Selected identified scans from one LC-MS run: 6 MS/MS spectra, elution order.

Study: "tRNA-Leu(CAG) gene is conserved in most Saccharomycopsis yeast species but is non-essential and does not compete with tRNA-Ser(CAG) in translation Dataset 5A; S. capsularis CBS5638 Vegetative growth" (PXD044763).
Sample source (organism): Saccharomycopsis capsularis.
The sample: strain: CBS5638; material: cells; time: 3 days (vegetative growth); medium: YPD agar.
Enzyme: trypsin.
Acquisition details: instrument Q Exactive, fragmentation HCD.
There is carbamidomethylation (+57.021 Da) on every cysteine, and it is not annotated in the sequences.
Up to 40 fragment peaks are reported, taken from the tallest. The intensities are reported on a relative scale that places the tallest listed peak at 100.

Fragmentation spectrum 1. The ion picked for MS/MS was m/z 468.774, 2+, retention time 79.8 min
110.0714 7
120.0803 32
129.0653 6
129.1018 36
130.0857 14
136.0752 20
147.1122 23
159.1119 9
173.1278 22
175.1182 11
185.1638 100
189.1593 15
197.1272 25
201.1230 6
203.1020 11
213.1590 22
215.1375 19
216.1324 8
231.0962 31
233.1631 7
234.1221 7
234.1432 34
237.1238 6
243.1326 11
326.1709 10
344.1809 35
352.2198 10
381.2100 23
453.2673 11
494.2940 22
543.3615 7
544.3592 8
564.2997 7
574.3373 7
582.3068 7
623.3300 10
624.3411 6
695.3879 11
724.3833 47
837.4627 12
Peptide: VLTELFSK 0.99
Mods: none
Backbone bonds with an ion: 7 of 7
Fragment assignments:
120.0803 → imm F
129.1018 → y1-H2O
130.0857 → y1-NH3
147.1122 → y1
185.1638 → a2
197.1272 → internal-LT-H2O
203.1020 → internal-TE-CO
213.1590 → b2
215.1375 → internal-LT
216.1324 → y2-H2O
231.0962 → internal-TE
234.1432 → y2
243.1326 → internal-EL
326.1709 → internal-LTE-H2O
344.1809 → internal-LTE
381.2100 → y3
494.2940 → y4
623.3300 → y5
724.3833 → y6
837.4627 → y7

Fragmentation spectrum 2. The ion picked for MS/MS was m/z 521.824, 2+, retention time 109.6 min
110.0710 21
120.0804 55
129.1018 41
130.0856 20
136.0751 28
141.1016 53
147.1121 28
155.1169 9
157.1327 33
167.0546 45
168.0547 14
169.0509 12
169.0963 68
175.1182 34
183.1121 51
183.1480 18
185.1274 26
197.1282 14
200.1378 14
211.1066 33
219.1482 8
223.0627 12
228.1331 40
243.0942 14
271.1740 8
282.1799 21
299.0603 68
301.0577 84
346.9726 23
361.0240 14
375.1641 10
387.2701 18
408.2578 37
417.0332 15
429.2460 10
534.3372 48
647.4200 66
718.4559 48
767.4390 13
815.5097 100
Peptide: LNPALFVLR 0.99
Mods: none
Backbone bonds with an ion: 6 of 8
Fragment assignments:
120.0804 → imm F
175.1182 → y1
200.1378 → a2
211.1066 → b2-NH3
228.1331 → b2
271.1740 → y2-NH3
282.1799 → internal-PAL
387.2701 → y3
408.2578 → y7²⁺
429.2460 → internal-PALF
534.3372 → y4
647.4200 → y5
718.4559 → y6
815.5097 → y7

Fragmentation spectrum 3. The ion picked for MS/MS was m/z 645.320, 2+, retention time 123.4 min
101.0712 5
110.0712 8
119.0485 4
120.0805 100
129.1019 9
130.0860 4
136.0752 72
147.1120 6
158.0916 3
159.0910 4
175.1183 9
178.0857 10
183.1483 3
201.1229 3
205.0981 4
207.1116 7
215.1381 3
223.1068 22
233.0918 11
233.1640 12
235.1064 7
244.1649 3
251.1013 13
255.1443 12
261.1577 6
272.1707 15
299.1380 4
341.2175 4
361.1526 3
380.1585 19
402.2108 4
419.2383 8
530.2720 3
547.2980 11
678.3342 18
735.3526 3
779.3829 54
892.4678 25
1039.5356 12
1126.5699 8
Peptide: YSFLTMQFPR 0.99
Mods: none
Backbone bonds with an ion: 9 of 9
Fragment assignments:
101.0712 → imm Q
120.0805 → imm F
136.0752 → imm Y
158.0916 → y1-NH3
175.1183 → y1
207.1116 → internal-SF-CO
215.1381 → internal-LT
223.1068 → a2
233.0918 → b2-H2O
233.1640 → internal-FL-CO
235.1064 → internal-SF
251.1013 → b2
255.1443 → y2-NH3
261.1577 → internal-FL
272.1707 → y2
361.1526 → internal-TMQ
380.1585 → b3-H2O
402.2108 → y3-NH3
419.2383 → y3
530.2720 → y4-NH3
547.2980 → y4
678.3342 → y5
779.3829 → y6
892.4678 → y7
1039.5356 → y8
1126.5699 → y9

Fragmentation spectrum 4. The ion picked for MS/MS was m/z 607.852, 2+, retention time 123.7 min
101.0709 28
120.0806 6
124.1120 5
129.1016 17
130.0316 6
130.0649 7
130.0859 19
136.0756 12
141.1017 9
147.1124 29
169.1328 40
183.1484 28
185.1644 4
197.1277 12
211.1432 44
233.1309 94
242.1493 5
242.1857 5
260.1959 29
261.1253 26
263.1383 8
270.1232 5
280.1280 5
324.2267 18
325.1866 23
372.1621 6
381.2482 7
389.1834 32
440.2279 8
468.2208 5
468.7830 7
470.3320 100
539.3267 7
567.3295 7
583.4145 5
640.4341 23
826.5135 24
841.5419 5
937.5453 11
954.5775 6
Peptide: M(ox)LQWGIPLIK 0.99
Mods: oxidation on M1
Backbone bonds with an ion: 7 of 9
Fragment assignments:
101.0709 → imm Q
129.1016 → y1-H2O
130.0859 → y1-NH3
147.1124 → y1
183.1484 → internal-IP-CO
197.1277 → b2-CH4SO
211.1432 → internal-IP
233.1309 → a2
242.1493 → internal-LQ
242.1857 → y2-H2O
260.1959 → y2
261.1253 → b2
324.2267 → internal-IPL
325.1866 → b3-CH4SO
372.1621 → internal-QWG
381.2482 → internal-GIPL
389.1834 → b3
470.3320 → y4
583.4145 → y5
640.4341 → y6
826.5135 → y7
937.5453 → y8-NH3
954.5775 → y8

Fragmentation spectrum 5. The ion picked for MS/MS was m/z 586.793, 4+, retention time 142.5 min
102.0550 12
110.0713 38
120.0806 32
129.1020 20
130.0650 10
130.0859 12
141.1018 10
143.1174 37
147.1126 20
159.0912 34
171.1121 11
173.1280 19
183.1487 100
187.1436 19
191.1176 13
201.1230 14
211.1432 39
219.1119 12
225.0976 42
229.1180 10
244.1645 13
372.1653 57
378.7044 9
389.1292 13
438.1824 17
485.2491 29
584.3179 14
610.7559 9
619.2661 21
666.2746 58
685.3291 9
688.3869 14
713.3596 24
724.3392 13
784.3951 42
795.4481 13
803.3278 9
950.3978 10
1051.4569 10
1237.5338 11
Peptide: SHFIVEALPIWTFHPMCMK 0.99
Mods: only the fixed ones
Backbone bonds with an ion: 14 of 18
Fragment assignments:
102.0550 → imm E
110.0713 → imm H
120.0806 → imm F
129.1020 → y1-H2O
130.0859 → y1-NH3
147.1126 → y1
159.0912 → imm W
183.1487 → internal-LP-CO
201.1230 → internal-VE-CO
211.1432 → internal-LP
225.0976 → b2
229.1180 → internal-VE
372.1653 → b3
389.1292 → internal-PMC
438.1824 → y3
485.2491 → b4
584.3179 → b5
610.7559 → y9-NH3²⁺
619.2661 → y9²⁺
666.2746 → y5
713.3596 → b6
724.3392 → y11²⁺
784.3951 → b7
803.3278 → y6
950.3978 → y7
1051.4569 → y8
1237.5338 → y9

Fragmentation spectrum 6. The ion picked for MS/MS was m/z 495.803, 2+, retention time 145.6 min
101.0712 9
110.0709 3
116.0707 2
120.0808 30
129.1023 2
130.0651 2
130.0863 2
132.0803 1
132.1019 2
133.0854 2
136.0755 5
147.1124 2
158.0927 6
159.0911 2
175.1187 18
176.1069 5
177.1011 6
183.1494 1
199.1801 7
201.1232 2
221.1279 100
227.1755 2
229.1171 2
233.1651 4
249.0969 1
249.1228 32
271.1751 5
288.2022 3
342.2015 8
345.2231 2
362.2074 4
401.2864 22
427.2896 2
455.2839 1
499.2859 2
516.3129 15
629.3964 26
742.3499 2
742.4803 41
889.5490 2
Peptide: TFLLDLLR 0.99
Mods: none
Backbone bonds with an ion: 7 of 7
Fragment assignments:
120.0808 → imm F
158.0927 → y1-NH3
175.1187 → y1
199.1801 → internal-LL-CO
201.1232 → internal-LD-CO
221.1279 → a2
227.1755 → internal-LL
229.1171 → internal-LD
249.1228 → b2
271.1751 → y2-NH3
288.2022 → y2
342.2015 → internal-LLD
362.2074 → b3
401.2864 → y3
455.2839 → internal-LLDL
499.2859 → y4-NH3
516.3129 → y4
629.3964 → y5
742.4803 → y6
889.5490 → y7